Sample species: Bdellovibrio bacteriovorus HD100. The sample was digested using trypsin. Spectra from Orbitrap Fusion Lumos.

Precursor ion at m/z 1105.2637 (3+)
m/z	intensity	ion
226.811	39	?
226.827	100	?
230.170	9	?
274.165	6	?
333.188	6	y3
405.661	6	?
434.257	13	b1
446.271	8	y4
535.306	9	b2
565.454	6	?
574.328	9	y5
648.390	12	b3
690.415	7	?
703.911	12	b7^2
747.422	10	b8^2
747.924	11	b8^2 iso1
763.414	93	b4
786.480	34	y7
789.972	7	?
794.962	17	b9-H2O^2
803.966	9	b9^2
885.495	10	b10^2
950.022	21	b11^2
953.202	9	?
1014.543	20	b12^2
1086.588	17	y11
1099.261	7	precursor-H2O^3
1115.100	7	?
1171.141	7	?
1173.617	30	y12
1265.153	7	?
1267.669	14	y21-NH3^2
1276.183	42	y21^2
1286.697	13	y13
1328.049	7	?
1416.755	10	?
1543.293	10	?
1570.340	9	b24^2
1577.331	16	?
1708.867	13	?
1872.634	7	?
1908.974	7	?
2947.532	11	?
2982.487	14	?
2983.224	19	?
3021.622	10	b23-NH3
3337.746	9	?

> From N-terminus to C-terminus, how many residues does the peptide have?
25 residues in total.

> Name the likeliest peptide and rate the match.
  (tmtpro)-ETLDPNK(tmtpro)SIYEELSGGADVIQLGTR (0.99)

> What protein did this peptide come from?
Energy-dependent translational throttle protein EttA (ettA, Q6MNC7), residues 400 to 424.

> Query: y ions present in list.
y3, y4, y5, y7, y11, y12, y13 and y21.

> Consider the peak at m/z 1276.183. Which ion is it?
m/z 1276.183 is assigned as y21^2, that is, the last 21 residues (PNKSIYEELSGGADVIQLGTR), charge 2+.

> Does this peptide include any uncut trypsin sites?
1 altogether: after K7.